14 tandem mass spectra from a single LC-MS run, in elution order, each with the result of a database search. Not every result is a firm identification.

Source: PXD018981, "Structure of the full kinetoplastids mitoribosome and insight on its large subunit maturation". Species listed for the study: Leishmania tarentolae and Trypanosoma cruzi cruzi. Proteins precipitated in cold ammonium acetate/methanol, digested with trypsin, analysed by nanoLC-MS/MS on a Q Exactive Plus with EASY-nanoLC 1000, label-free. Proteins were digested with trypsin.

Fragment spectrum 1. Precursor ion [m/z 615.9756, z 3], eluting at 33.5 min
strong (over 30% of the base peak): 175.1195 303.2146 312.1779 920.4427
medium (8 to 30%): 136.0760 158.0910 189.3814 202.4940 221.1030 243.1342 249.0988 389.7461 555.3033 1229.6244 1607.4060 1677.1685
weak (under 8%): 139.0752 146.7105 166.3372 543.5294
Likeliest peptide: (pyro)-QHNEARQPAYIHDKR, fairly confident, 90%
Ion assignments:
- immonium Y, 136.0760
- y1-17, 158.0910
- y1, 175.1195
- a2, 221.1030
- b2, 249.0988
- y2, 303.2146
- y4, 555.3033

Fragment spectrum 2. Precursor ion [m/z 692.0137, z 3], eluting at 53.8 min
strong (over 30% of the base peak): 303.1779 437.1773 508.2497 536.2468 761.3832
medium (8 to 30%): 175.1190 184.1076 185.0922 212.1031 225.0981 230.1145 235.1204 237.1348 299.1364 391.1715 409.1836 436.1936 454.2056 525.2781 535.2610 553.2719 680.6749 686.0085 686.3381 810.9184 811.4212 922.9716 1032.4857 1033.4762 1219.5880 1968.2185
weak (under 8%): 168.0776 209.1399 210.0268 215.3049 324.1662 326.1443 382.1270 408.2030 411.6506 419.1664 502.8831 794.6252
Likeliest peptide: QTSHVPHVRPMTAAEEQR, fairly confident, 90%
Ion assignments:
- y1, 175.1190
- internal HV-28, 209.1399
- b2-18, 212.1031
- internal SH, 225.0981
- b2, 230.1145
- internal PH, 235.1204
- internal HV, 237.1348
- b3-18, 299.1364
- y2, 303.1779
- internal SHV, 324.1662
- internal TSH, 326.1443
- b4-18, 436.1936
- b4-17, 437.1773
- b4, 454.2056
- a5, 525.2781
- b5-18, 535.2610
- b5-17, 536.2468
- b5, 553.2719
- precursor-18^3+, 686.0085
- precursor-18^3+ iso1, 686.3381
- y13^2+, 761.3832
- y14^2+, 810.9184
- y14^2+ iso1, 811.4212
- y16^2+, 922.9716
- y9, 1032.4857

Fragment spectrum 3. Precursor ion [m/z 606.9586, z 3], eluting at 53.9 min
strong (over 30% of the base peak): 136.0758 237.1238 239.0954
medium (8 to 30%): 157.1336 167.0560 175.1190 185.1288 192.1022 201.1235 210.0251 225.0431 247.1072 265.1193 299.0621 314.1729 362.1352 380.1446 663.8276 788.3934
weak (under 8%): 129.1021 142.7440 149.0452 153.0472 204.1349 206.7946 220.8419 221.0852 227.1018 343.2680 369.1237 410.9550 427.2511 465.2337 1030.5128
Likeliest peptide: YTDIPETSTDEVHRR, fairly confident, 90%
Ion assignments:
- immonium Y, 136.0758
- y1, 175.1190
- internal PE, 227.1018
- a2, 237.1238
- b2-18, 247.1072
- b2, 265.1193
- b3-18, 362.1352
- b3, 380.1446
- y11^2+, 663.8276

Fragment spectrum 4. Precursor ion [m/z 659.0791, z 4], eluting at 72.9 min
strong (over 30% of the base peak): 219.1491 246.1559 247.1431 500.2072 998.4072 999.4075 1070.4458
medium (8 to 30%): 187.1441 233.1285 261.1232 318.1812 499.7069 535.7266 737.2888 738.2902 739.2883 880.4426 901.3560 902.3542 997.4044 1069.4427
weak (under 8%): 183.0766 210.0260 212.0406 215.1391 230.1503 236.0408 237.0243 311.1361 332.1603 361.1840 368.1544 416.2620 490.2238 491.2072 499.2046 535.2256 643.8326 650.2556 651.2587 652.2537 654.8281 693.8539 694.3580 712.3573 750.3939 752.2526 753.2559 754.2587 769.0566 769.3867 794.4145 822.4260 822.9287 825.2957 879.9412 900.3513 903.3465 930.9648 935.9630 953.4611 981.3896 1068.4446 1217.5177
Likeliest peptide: EAQGITKWEQGHSHRPQPYVER, tentative, 60%; else none of these, tentative, 40%
Ion assignments:
- b2-18, 183.0766
- b3-18, 311.1361
- b4-18, 368.1544
- precursor-17^4+, 654.8281
- y11-18^2+, 694.3580
- y17^3+, 712.3573
- y19^3+, 769.0566
- y19^3+ iso1, 769.3867
- y15^2+, 953.4611
Probably co-isolated: VFAPYSC(cam)EDAR [z=2] - y2 246.1559, b2 247.1431, b3 318.1812, y3 361.1840, y4 490.2238, y5 650.2556, y6 737.2888, y7 900.3513, y8 997.4044, y9 1068.4446

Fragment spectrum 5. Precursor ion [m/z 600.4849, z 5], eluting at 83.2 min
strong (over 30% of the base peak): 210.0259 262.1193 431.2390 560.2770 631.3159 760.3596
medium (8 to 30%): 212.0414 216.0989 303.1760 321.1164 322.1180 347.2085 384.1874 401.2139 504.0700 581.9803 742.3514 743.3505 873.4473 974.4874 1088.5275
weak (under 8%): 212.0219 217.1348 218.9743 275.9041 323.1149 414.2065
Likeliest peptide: GFGLGPHGHSPQHDTTHFNTLEAEQQR, fairly confident, 90%
Ion assignments:
- internal NT, 216.0989
- b3, 262.1193
- y2, 303.1760
- b5-18, 414.2065
- y3, 431.2390
- y4, 560.2770
- y5, 631.3159
- y6-18, 742.3514
- y6, 760.3596
- y7, 873.4473
- y8, 974.4874
- y9, 1088.5275

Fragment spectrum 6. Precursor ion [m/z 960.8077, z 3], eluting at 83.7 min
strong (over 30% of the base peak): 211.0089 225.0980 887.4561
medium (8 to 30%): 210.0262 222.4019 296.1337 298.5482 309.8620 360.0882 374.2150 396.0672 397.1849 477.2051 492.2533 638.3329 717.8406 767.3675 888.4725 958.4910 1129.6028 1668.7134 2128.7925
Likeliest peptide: HSATLQEATADRAPEVSASAPSLSEAQR, fairly confident, 90%
Ion assignments:
- b2, 225.0980
- b3, 296.1337
- y3, 374.2150
- b4, 397.1849
- b5-18, 492.2533
- b6, 638.3329
- b7, 767.3675
- y8, 887.4561
- y9, 958.4910

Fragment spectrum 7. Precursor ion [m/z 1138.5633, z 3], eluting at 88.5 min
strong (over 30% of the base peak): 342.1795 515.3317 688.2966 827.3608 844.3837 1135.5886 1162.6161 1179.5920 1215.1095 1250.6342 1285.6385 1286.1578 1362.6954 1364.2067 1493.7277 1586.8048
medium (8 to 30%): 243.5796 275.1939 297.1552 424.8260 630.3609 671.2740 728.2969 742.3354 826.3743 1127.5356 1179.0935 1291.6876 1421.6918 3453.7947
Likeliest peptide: AGVNSGSDGVAAASPAGSGVSKSHAEYIQQDVLQR, fairly confident, 90%
Ion assignments:
- b4, 342.1795
- y4, 515.3317
- y5, 630.3609
- b8-17, 671.2740
- b8, 688.2966
- b9-17, 728.2969
- b10-18, 826.3743
- b10-17, 827.3608
- b10, 844.3837
- y21^2+, 1135.5886
- y9, 1162.6161
- y22^2+, 1179.0935
- y22^2+ iso1, 1179.5920
- y25^2+, 1285.6385
- y10, 1291.6876
- y11, 1362.6954
- y13, 1586.8048

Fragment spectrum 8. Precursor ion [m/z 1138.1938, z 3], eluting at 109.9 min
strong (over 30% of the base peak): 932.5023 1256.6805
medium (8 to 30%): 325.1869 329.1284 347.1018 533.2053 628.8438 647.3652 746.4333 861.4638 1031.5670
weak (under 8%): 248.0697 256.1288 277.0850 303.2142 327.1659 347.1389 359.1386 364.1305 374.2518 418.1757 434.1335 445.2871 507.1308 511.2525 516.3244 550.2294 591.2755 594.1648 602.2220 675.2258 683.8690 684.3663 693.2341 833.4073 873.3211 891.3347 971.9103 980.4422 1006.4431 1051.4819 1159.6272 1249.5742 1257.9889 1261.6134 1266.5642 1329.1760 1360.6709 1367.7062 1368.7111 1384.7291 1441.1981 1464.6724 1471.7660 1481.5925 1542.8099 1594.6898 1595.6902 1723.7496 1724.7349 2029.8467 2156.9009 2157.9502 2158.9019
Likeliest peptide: VSC(cam)ADC(cam)PTPYSKDIEM(ox)ASQPQVADVMAAAKR, confident, 99%
Ion assignments:
- internal SC(cam), 248.0697
- internal EM(ox), 277.0850
- y2, 303.2142
- internal PQV, 325.1869
- b3-18, 329.1284
- internal C(cam)AD, 347.1018
- b3, 347.1389
- internal C(cam)PT, 359.1386
- y3, 374.2518
- b4, 418.1757
- internal SC(cam)AD, 434.1335
- y4, 445.2871
- internal C(cam)ADC(cam), 507.1308
- internal PQVAD, 511.2525
- y5, 516.3244
- b5, 533.2053
- internal PYSKD, 591.2755
- y12^2+, 628.8438
- y6, 647.3652
- b6-18, 675.2258
- y13-18^2+, 683.8690
- y13-17^2+, 684.3663
- b6, 693.2341
- y7, 746.4333
- y8, 861.4638
- b8-18, 873.3211
- b8, 891.3347
- y9, 932.5023
- y10, 1031.5670
- y11, 1159.6272
- y12, 1256.6805
- y23^2+, 1261.6134
- y25^2+, 1360.6709
- y13-17, 1367.7062
- y13-17 iso1, 1368.7111
- y13, 1384.7291
- y14, 1471.7660
- b13, 1481.5925
- y15, 1542.8099
- b14, 1594.6898
- b14 iso1, 1595.6902
- b15, 1723.7496
- b19, 2156.9009

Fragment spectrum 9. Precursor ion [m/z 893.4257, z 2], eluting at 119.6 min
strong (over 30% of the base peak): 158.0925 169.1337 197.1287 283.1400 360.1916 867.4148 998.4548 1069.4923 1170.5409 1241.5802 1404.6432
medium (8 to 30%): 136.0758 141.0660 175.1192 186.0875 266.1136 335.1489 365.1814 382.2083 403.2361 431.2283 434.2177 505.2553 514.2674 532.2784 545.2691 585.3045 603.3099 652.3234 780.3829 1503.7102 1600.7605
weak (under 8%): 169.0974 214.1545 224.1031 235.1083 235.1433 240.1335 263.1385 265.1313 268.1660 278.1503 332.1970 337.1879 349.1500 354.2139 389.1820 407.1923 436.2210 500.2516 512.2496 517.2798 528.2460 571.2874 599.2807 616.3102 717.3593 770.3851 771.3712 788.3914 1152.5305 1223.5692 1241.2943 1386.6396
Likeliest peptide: NAPVYATAMSQFAVC(cam)R, confident, 99%
Ion assignments:
- immonium Y, 136.0758
- a2, 158.0925
- internal AP, 169.0974
- internal PV-28, 169.1337
- y1, 175.1192
- b2, 186.0875
- internal PV, 197.1287
- internal YA, 235.1083
- internal VY-28, 235.1433
- internal VY, 263.1385
- b3-18, 265.1313
- b3-17, 266.1136
- internal APV, 268.1660
- b3, 283.1400
- y2, 335.1489
- a4, 354.2139
- internal PVY, 360.1916
- b4-17, 365.1814
- b4, 382.2083
- internal YATA, 407.1923
- internal APVY, 431.2283
- y3, 434.2177
- y4, 505.2553
- a5, 517.2798
- b5-17, 528.2460
- internal PVYAT, 532.2784
- b5, 545.2691
- b6-17, 599.2807
- internal PVYATA, 603.3099
- b6, 616.3102
- y5, 652.3234
- b7, 717.3593
- b8-18, 770.3851
- b8-17, 771.3712
- y6, 780.3829
- b8, 788.3914
- y7, 867.4148
- y8, 998.4548
- y9, 1069.4923
- y10-18, 1152.5305
- y10, 1170.5409
- y11-18, 1223.5692
- y11, 1241.5802
- y12-18, 1386.6396
- y12, 1404.6432
- y13, 1503.7102
- y14, 1600.7605

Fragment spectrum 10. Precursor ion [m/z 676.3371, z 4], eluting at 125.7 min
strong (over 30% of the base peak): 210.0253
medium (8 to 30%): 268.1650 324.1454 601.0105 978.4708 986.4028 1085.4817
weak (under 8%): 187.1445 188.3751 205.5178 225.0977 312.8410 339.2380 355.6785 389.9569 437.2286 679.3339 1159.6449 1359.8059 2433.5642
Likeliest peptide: WHLNQPGSATVLPWHSLNTADMAR, tentative, 60%; else none of these, tentative, 40%
Ion assignments:
- b2, 324.1454
- b3, 437.2286
- b5, 679.3339
- y9, 978.4708

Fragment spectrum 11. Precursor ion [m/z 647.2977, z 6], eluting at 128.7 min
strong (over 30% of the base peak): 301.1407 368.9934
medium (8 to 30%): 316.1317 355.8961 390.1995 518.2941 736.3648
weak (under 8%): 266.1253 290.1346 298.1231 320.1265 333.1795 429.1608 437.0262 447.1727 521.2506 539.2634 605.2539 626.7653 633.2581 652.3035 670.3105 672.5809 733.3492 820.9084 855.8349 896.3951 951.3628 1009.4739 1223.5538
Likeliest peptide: QIPMSMWVDHQHNDFGDVTFNRVDLC(cam)SMKGEGK, fairly confident, 90%
Ion assignments:
- internal PMS-18, 298.1231
- internal PMS, 316.1317
- internal DFG, 320.1265
- y3, 333.1795
- y4, 390.1995
- internal PMSM, 447.1727
- y5, 518.2941
- b5-18, 539.2634
- b6-18, 670.3105
- y7, 736.3648
- y14^2+, 820.9084
- y8, 896.3951
- y9, 1009.4739
- y11, 1223.5538

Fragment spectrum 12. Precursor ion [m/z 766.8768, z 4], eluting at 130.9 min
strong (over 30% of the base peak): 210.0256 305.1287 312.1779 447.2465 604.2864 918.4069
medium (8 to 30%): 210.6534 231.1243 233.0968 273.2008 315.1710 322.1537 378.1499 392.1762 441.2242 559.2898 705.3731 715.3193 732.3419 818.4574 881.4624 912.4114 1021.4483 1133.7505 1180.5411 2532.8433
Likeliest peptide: AQKHPM(ox)TTLDELFKDIYVGEQYEHR, fairly confident, 90%
Ion assignments:
- y2, 312.1779
- y3, 441.2242
- b4-18, 447.2465
- y4, 604.2864
- y5-17, 715.3193
- y5, 732.3419
- y7, 918.4069
- y9, 1180.5411

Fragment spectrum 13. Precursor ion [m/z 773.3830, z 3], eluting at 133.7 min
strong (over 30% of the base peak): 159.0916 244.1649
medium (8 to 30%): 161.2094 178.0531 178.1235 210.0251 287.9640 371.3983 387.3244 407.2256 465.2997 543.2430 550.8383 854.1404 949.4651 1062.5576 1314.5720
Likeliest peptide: QQEGEVAGSLWALDGGELAYPK, tentative, 60%; else none of these, tentative, 40%
Ion assignments:
- immonium W, 159.0916
- y2, 244.1649
- y3, 407.2256
- y9, 949.4651
- y10, 1062.5576

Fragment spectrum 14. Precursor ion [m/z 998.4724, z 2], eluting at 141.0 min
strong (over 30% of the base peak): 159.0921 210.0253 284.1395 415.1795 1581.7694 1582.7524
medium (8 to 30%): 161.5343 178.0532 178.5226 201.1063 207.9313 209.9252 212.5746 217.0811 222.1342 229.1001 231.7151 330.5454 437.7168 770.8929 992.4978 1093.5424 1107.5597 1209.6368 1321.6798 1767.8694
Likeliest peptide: MPWPYDLTSMIFNQPR, fairly confident, 90%
Ion assignments:
- immonium W, 159.0921
- a2, 201.1063
- b2, 229.1001
- internal PW, 284.1395
- b3, 415.1795
- y8, 992.4978
- y9, 1093.5424
- y13, 1581.7694